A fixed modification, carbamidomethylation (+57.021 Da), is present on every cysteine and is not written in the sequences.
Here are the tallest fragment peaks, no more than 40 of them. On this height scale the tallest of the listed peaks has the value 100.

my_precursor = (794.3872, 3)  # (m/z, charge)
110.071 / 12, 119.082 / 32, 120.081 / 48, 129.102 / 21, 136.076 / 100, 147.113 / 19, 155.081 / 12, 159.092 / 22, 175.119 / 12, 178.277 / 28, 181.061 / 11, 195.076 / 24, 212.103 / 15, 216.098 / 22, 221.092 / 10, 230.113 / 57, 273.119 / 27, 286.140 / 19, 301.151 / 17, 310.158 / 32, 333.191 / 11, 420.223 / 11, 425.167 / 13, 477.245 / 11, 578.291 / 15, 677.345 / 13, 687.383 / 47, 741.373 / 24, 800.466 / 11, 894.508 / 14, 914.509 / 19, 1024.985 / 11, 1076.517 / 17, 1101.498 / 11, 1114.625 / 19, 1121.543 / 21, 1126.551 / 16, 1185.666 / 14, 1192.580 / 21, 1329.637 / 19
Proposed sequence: TQAVDFINYHASDVLETSGWK
Match probability: 90%
Mods: none
Formula: C107H157N27O35
Calculated monoisotopic mass: 2380.1335 Da
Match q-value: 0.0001
Source protein: Speckle-type POZ protein (Spop, Q6ZWS8)
Residues: 319-339
Neutral mass: 2380.140 Da
Order not shown by the fragments: T1-Q2, V4-Y9, S12-E16, S18-G19
Fragment assignments: 147.113 -> y1 +K, 333.191 -> y2 +W, 477.245 -> y4 +SG, 578.291 -> y5 +T, 1121.543 -> y10, 1192.580 -> y11 +A, 1329.637 -> y12 +H, 1076.517 -> y19^2, 230.113 -> b2 +TQ, 301.151 -> b3 +A, 1024.985 -> b19^2, 129.102 -> y1-H2O, 212.103 -> b2-H2O, 286.140 -> int AVD, 110.071 -> imm. H, 120.081 -> imm. F, 136.076 -> imm. Y, 159.092 -> imm. W

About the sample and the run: This one is from Mus musculus. Proximity labelling (BioID with BioSITe peptide enrichment) in mouse fibroblasts maps proteins at the nuclear lamina and lamin-associated domains (LADs). Cells expressing BirA-m6A-tracer with DD-Dam-LMNB1 were grown with or without shield-1 ligand, and compared with LAP2β-BioID and BirA-m6A-tracer-only controls. Nuclei isolated, lysed in urea, trypsin digested, biotinylated peptides enriched with anti-biotin antibody (BioSITe), C18 desalted; nanoLC-MS/MS on Orbitrap Fusion Lumos, 95 min gradient, HCD. Enzymatic digestion was performed using trypsin. Frag. method: HCD.